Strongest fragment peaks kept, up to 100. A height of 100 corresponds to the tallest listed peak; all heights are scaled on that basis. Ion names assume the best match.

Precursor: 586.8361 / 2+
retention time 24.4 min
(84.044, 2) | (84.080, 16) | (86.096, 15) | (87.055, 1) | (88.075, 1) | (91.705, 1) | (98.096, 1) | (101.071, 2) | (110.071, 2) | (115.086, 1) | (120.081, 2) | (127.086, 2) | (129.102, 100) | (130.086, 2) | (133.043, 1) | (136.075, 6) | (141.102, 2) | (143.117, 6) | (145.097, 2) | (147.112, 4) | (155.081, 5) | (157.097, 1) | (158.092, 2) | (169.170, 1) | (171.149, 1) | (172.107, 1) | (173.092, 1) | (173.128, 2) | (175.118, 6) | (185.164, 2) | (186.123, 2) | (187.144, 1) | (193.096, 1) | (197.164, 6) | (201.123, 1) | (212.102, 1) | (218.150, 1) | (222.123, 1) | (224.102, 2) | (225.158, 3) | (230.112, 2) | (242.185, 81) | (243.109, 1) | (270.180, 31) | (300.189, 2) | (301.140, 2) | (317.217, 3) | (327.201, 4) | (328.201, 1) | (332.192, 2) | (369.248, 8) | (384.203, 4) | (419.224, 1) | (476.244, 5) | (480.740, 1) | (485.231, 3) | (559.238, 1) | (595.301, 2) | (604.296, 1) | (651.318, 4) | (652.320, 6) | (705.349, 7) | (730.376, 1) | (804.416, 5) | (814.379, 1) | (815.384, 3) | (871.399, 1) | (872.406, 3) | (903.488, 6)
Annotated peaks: 147.112 y1 +K | 218.150 y2 +A | 332.192 y3 +N | 419.224 y4 +S | 476.244 y5 +G | 604.296 y6 +Q | 705.349 y7 +T | 804.416 y8 +V | 903.488 y9 +V | 157.097 b1 +(+57.02)-V | 270.180 b2 +L | 369.248 b3 +V | 130.086 y1-NH3 | 201.123 y2-NH3 | 230.112 y5-NH3 2+ | 129.102 a1 | 242.185 a2 | 300.189 internal VVT | 84.044 imm(Q-NH3) | 84.080 imm(K-NH3) | 86.096 imm(L/I) | 87.055 imm(N) | 101.071 imm(Q)
ID: (+57.02)-VLVVTQGSNAK
Chance of being right: 85%
Elemental formula: C50H89N15O17 | Theoretical neutral mass: 1171.6561 Da | Error: +1.3 ppm | Matched intensity: 74% | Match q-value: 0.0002 | Order not fixed by the main ion series: none

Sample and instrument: Runs compare knockout and wild-type samples across two acquisition batches. The later batch pairs liver and lung samples from individual knockout and wild-type animals; the earlier batch splits samples into H and L groups. The peptides result from digestion with trypsin. Fragmentation: HCD.